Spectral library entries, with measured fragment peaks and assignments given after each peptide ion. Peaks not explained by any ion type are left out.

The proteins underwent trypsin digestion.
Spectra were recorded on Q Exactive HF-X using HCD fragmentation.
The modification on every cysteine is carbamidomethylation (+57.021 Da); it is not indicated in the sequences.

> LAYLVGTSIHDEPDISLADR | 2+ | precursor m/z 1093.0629
175.1192 <41> "y1";
348.1919 <90> "b3";
461.2688 <48> "b4";
561.2998 <24> "y5";
674.3785 <50> "y6";
813.3970 <28> "y15^2+";
886.4584 <56> "y8";
1000.9948 <43> "y18^2+";
1015.5017 <71> "y9";
1130.5240 <57> "y10";
1267.5891 <100> "y11";
1299.6704 <25> "b12";
1625.7568 <94> "y15";
1724.8469 <38> "y16"
Assignment confidence: confident, 99%